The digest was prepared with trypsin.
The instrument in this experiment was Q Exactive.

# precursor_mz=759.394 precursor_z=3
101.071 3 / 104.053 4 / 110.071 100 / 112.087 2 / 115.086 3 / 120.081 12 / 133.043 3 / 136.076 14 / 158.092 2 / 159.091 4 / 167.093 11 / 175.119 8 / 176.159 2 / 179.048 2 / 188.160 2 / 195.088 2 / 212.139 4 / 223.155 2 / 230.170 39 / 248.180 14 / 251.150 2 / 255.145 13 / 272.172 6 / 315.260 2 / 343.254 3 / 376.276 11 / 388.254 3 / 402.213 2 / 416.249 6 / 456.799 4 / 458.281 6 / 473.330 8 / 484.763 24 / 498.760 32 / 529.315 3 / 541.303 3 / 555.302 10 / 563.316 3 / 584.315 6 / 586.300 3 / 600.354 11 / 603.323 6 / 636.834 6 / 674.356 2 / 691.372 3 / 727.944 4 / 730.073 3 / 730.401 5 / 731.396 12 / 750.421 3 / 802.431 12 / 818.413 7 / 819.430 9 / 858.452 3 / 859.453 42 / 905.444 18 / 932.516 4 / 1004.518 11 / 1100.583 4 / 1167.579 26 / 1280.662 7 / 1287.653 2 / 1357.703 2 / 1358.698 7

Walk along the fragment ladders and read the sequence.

Precursor m/z 759.394 at 3+ works out to 2275.160 Da neutral mass.

y ions in order from the C-terminus, measured from water plus a proton (19.018):
y1 175.119: +156.101 = R
y2 272.172: +97.053 = P
y? 603.323: +331.151 = a gap, left open
y? 674.356: +71.033 = A
y? 818.413: +144.057 = a gap that may be G + S (this step gives no order)
y? 905.444: +87.031 = S
y? 1004.518: +99.074 = V
y? 1167.579: +163.061 = Y
y? 1280.662: +113.083 = L/I
From the last y ion up to MH+: 995.51 = a gap, left open

Stepping through the b ions from the N-terminus, beginning from a proton (1.007):
b1 343.254: +342.247 = L/I with the terminal +229.16
b2 458.281: +115.027 = D
b3 529.315: +71.034 = A
b4 600.354: +71.039 = A
b5 731.396: +131.042 = M
b6 802.431: +71.035 = A
b7 859.453: +57.022 = G

b 859.453 plus y 1280.662 differs from the neutral mass plus two protons by 137.06 = H

The steps fix (+229.16)-LDAAMAGHLYVS[144.057 Da]A[331.151 Da]PR, where a mass stands for residues that they leave open. L = Leu or Ile.

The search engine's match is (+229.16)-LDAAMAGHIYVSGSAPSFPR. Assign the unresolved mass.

Gap 144.057 -> GS (144.053)
Gap 331.151 -> PSF (331.153)
Total: 2275.162 Da calculated, 2275.160 Da from the precursor.

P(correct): 99%
Annotation:
104.053	M immonium
110.071	H immonium
112.087	R-NH3 immonium
120.081	F immonium
136.076	Y immonium
158.092	y1-NH3
167.093	int. GH-CO
175.119	y1
195.088	int. GH
223.155	int. HI-CO
230.170	tag ion
251.150	int. HI
255.145	y2-NH3
272.172	y2
315.260	a1
343.254	b1
402.213	y3-NH3
458.281	b2
498.760	b8^2
529.315	b3
555.302	b9^2
586.300	y5-NH3
600.354	b4
603.323	y5
636.834	b10^2
674.356	y6
731.396	b5
802.431	b6
818.413	y8
859.453	b7
905.444	y9
1004.518	y10
1167.579	y11
1280.662	y12